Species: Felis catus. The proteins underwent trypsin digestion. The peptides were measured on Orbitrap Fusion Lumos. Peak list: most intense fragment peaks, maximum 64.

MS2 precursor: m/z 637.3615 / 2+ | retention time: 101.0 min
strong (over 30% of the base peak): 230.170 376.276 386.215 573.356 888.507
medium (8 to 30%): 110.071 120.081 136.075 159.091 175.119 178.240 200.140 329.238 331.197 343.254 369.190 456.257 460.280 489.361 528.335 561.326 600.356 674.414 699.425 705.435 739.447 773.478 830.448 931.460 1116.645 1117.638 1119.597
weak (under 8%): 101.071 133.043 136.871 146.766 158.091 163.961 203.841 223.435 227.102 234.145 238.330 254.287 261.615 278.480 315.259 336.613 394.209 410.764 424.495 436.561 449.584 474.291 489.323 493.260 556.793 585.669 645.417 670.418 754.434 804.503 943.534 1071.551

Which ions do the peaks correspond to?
[(175.119, "y1 +R"), (386.215, "y3 +PN"), (931.460, "y8"), (343.254, "b1 +[TMT6plex]-I"), (474.291, "b2 +M"), (561.326, "b3 +S"), (674.414, "b4 +I"), (773.478, "b5 +V"), (888.507, "b6 +D"), (158.091, "y1-NH3"), (369.190, "y3-NH3"), (315.259, "a1"), (230.170, "whole tag")]

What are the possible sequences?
{"[TMT6plex]-IMSIVDPNR": 0.99}

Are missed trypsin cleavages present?
Missed sites: 0.

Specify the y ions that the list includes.
y1, y3 and y8.

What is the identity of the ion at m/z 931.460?
m/z 931.460: y8, the last 8 residues (MSIVDPNR), charge 1+.